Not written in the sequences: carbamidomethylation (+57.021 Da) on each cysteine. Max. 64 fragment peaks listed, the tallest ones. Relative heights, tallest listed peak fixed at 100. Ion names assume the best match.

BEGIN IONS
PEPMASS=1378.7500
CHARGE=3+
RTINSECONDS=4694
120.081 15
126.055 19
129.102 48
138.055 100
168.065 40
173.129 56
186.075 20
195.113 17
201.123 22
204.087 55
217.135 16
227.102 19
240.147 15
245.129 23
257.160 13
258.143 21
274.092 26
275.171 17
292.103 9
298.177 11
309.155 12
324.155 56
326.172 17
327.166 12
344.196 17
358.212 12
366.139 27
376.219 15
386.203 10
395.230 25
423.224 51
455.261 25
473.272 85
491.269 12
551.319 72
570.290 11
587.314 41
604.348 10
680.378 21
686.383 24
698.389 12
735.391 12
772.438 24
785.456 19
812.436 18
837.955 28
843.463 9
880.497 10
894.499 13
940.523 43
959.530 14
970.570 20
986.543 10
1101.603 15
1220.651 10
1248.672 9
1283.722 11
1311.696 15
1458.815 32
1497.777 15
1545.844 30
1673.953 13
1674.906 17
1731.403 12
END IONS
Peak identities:
imm(F): 120.08
y1-H2O: 129.10
a2: 173.13
b2: 201.12
y2-H2O: 257.16
y2-NH3: 258.14
y2: 275.17
b3: 298.18
PTQ-H2O internal: 309.16
PPE internal: 324.16
PEV internal: 326.17
PTQ internal: 327.17
PFV internal: 344.20
y3-H2O: 358.21
y3: 376.22
b4: 395.23
PPEV internal: 423.22
y4-H2O: 455.26
y4: 473.27
PFVF internal: 491.27
PPEVK internal: 551.32
y5-NH3: 570.29
y5: 587.31
PFVFL internal: 604.35
y6: 686.38
PPEVKF internal: 698.39
PFVFLM internal: 735.39
y7: 785.46
b8-H2O: 880.50
y9: 970.57
y10: 1101.60
y11: 1248.67
y13: 1458.82
y14: 1545.84
y15: 1673.95
b29^2+: 1674.91
Sequences that fit:
1. SIPPEVKFNKPFVFLMIEQNTKSPLFMGKVVNPTQK selected as M+1 (favoured, 70%)
2. SIPPEVKFNKPFVFLMIEQN(deam)TKSPLFMGKVVNPTQK (outside chance, 5%)
3. SIPPEVKFNKPFVFLMIEQ(deam)NTKSPLFMGKVVNPTQK (outside chance, 5%)
Protein match: Alpha-1-antitrypsin (SERPINA1, P01009); Protein positions: 383-418; Organism: Homo sapiens; Observed mass: 4133.228 Da (M+1 peak)

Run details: Species: Homo sapiens. The sample: material: peripheral blood mononuclear cell culture supernatant; treatment: untreated control; extract: secreted proteins; method: Q Exactive shotgun proteomics. Fragmentation | HCD.